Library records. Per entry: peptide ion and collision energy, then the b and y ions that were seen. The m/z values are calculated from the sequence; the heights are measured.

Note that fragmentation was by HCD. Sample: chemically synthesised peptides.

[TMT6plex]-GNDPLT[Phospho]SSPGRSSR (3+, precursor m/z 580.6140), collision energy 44
productMz: 175.119; I: 180; ann: y1 | productMz: 262.151; I: 20; ann: y2 | productMz: 287.192; I: 40; ann: b1 | productMz: 330.183; I: 80; ann: y6 2+ | productMz: 349.183; I: 40; ann: y3 |
productMz: 373.699; I: 20; ann: y7 2+ | productMz: 401.235; I: 130; ann: b2 | productMz: 417.215; I: 60; ann: y8 2+ | productMz: 516.262; I: 999; ann: b3 | productMz: 613.314; I: 70; ann: b4 |
productMz: 659.358; I: 30; ann: y6 | productMz: 726.398; I: 30; ann: b5 | productMz: 746.390; I: 20; ann: y7 | productMz: 833.422; I: 20; ann: y8

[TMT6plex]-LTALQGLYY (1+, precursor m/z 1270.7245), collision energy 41
productMz: 343.254; I: 629; ann: b1 | productMz: 345.145; I: 20; ann: y2 | productMz: 444.302; I: 999; ann: b2 | productMz: 515.339; I: 949; ann: b3 | productMz: 628.423; I: 360; ann: b4 |
productMz: 756.482; I: 220; ann: b5 | productMz: 813.503; I: 140; ann: b6 | productMz: 926.587; I: 10; ann: b7

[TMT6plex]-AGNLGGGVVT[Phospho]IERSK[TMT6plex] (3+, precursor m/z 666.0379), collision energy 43
productMz: 301.207; I: 490; ann: b1 | productMz: 310.208; I: 250; ann: y3 2+ | productMz: 358.229; I: 250; ann: b2 | productMz: 374.729; I: 120; ann: y4 2+ | productMz: 376.276; I: 999; ann: y1 |
productMz: 431.271; I: 230; ann: y5 2+ | productMz: 463.308; I: 909; ann: y2 | productMz: 472.272; I: 789; ann: b3 | productMz: 585.356; I: 210; ann: b4 | productMz: 619.409; I: 100; ann: y3 |
productMz: 642.377; I: 200; ann: b5 | productMz: 699.399; I: 200; ann: b6 | productMz: 748.451; I: 70; ann: y4 | productMz: 756.420; I: 789; ann: b7 | productMz: 762.921; I: 40; ann: y12 2+ |
productMz: 855.489; I: 370; ann: b8 | productMz: 861.536; I: 40; ann: y5 | productMz: 954.557; I: 90; ann: b9

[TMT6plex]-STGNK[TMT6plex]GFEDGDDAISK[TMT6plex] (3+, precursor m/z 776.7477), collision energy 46
productMz: 317.202; I: 480; ann: b1 | productMz: 376.276; I: 569; ann: y1 | productMz: 418.250; I: 270; ann: b2 | productMz: 463.308; I: 999; ann: y2 | productMz: 473.790; I: 90; ann: b5 2+ |
productMz: 475.271; I: 220; ann: b3 | productMz: 502.300; I: 120; ann: b6 2+ | productMz: 575.835; I: 50; ann: b7 2+ | productMz: 576.392; I: 190; ann: y3 | productMz: 589.314; I: 350; ann: b4 |
productMz: 640.356; I: 60; ann: b8 2+ | productMz: 647.429; I: 330; ann: y4 | productMz: 697.869; I: 170; ann: b9 2+ | productMz: 726.380; I: 20; ann: b10 2+ | productMz: 762.456; I: 180; ann: y5 |
productMz: 783.894; I: 100; ann: b11 2+ | productMz: 841.407; I: 190; ann: b12 2+ | productMz: 876.926; I: 20; ann: b13 2+ | productMz: 934.504; I: 110; ann: y7 | productMz: 946.572; I: 30; ann: b5 |
productMz: 1049.531; I: 30; ann: y8 | productMz: 1178.574; I: 30; ann: y9 | productMz: 1681.807; I: 20; ann: b12

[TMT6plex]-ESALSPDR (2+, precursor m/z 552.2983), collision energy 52
productMz: 175.119; I: 999; ann: y1 | productMz: 359.213; I: 210; ann: b1 | productMz: 387.199; I: 90; ann: y3 | productMz: 446.245; I: 400; ann: b2 | productMz: 474.231; I: 60; ann: y4 |
productMz: 517.282; I: 509; ann: b3 | productMz: 587.315; I: 30; ann: y5 | productMz: 630.366; I: 130; ann: b4 | productMz: 658.352; I: 30; ann: y6 | productMz: 717.398; I: 40; ann: b5 |
productMz: 745.384; I: 60; ann: y7

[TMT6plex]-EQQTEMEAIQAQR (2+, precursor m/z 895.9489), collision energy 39
productMz: 175.119; I: 829; ann: y1 | productMz: 303.178; I: 130; ann: y2 | productMz: 359.213; I: 919; ann: b1 | productMz: 374.215; I: 200; ann: y3 | productMz: 487.271; I: 559; ann: b2 |
productMz: 502.273; I: 190; ann: y4 | productMz: 615.330; I: 509; ann: b3 | productMz: 686.394; I: 470; ann: y6 | productMz: 716.378; I: 330; ann: b4 | productMz: 815.437; I: 120; ann: y7 |
productMz: 845.420; I: 999; ann: b5 | productMz: 946.477; I: 300; ann: y8 | productMz: 976.461; I: 410; ann: b6 | productMz: 1075.520; I: 140; ann: y9 | productMz: 1105.503; I: 649; ann: b7 |
productMz: 1176.568; I: 529; ann: y10 | productMz: 1289.625; I: 60; ann: b9 | productMz: 1304.626; I: 80; ann: y11 | productMz: 1417.683; I: 20; ann: b10 | productMz: 1432.685; I: 110; ann: y12

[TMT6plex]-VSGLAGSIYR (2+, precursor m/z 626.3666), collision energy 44
productMz: 175.119; I: 999; ann: y1 | productMz: 329.239; I: 350; ann: b1 | productMz: 338.182; I: 170; ann: y2 | productMz: 416.271; I: 190; ann: b2 | productMz: 451.266; I: 130; ann: y3 |
productMz: 473.292; I: 350; ann: b3 | productMz: 538.298; I: 50; ann: y4 | productMz: 586.376; I: 509; ann: b4 | productMz: 595.320; I: 100; ann: y5 | productMz: 657.413; I: 250; ann: b5 |
productMz: 666.357; I: 100; ann: y6 | productMz: 714.435; I: 420; ann: b6 | productMz: 779.441; I: 40; ann: y7 | productMz: 801.467; I: 529; ann: b7 | productMz: 836.462; I: 110; ann: y8 |
productMz: 914.551; I: 60; ann: b8 | productMz: 923.495; I: 380; ann: y9 | productMz: 1077.614; I: 100; ann: b9

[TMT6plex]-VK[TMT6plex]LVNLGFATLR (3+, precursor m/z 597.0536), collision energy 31
productMz: 175.119; I: 480; ann: y1 | productMz: 288.203; I: 30; ann: y2 | productMz: 329.239; I: 130; ann: b1 | productMz: 343.752; I: 190; ann: b2 2+ | productMz: 389.251; I: 50; ann: y3 |
productMz: 400.294; I: 450; ann: b3 2+ | productMz: 449.828; I: 999; ann: b4 2+ | productMz: 460.288; I: 50; ann: y4 | productMz: 506.850; I: 609; ann: b5 2+ | productMz: 563.392; I: 400; ann: b6 2+ |
productMz: 591.902; I: 340; ann: b7 2+ | productMz: 607.356; I: 120; ann: y5 | productMz: 664.378; I: 460; ann: y6 | productMz: 665.437; I: 260; ann: b8 2+ | productMz: 700.955; I: 410; ann: b9 2+ |
productMz: 730.961; I: 300; ann: y11 2+ | productMz: 751.479; I: 440; ann: b10 2+ | productMz: 777.462; I: 180; ann: y7 | productMz: 808.021; I: 140; ann: b11 2+ | productMz: 891.505; I: 569; ann: y8 |
productMz: 898.649; I: 30; ann: b4 | productMz: 990.573; I: 180; ann: y9 | productMz: 1103.657; I: 90; ann: y10

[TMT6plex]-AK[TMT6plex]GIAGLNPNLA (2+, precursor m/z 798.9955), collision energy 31
productMz: 203.139; I: 10; ann: y2 | productMz: 301.207; I: 10; ann: b1 | productMz: 317.182; I: 10; ann: y3 | productMz: 414.235; I: 230; ann: y4 | productMz: 478.818; I: 80; ann: b6 2+ |
productMz: 528.278; I: 30; ann: y5 | productMz: 535.360; I: 150; ann: b7 2+ | productMz: 592.382; I: 999; ann: b8 2+ | productMz: 640.908; I: 130; ann: b9 2+ | productMz: 658.465; I: 30; ann: b2 |
productMz: 697.930; I: 969; ann: b10 2+ | productMz: 715.487; I: 20; ann: b3 | productMz: 754.472; I: 430; ann: b11 2+ | productMz: 828.571; I: 90; ann: b4 | productMz: 899.608; I: 100; ann: b5 |
productMz: 956.629; I: 100; ann: b6 | productMz: 1069.713; I: 190; ann: b7 | productMz: 1183.756; I: 649; ann: b8 | productMz: 1394.852; I: 20; ann: b10

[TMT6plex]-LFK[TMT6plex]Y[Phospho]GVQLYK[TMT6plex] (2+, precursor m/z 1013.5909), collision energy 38
productMz: 343.254; I: 519; ann: b1 | productMz: 376.276; I: 999; ann: y1 | productMz: 490.323; I: 290; ann: b2 | productMz: 539.339; I: 659; ann: y2 | productMz: 574.320; I: 30; ann: b5 2+ |
productMz: 623.854; I: 80; ann: b6 2+ | productMz: 652.423; I: 380; ann: y3 | productMz: 687.883; I: 270; ann: b7 2+ | productMz: 744.425; I: 130; ann: b8 2+ | productMz: 768.933; I: 110; ann: y8 2+ |
productMz: 780.482; I: 280; ann: y4 | productMz: 825.957; I: 90; ann: b9 2+ | productMz: 842.467; I: 220; ann: y9 2+ | productMz: 847.581; I: 350; ann: b3 | productMz: 879.550; I: 50; ann: y5 |
productMz: 936.572; I: 360; ann: y6 | productMz: 1090.610; I: 120; ann: b4 | productMz: 1147.632; I: 70; ann: b5 | productMz: 1179.601; I: 80; ann: y7 | productMz: 1246.700; I: 80; ann: b6 |
productMz: 1374.759; I: 100; ann: b7 | productMz: 1487.843; I: 80; ann: b8 | productMz: 1650.906; I: 40; ann: b9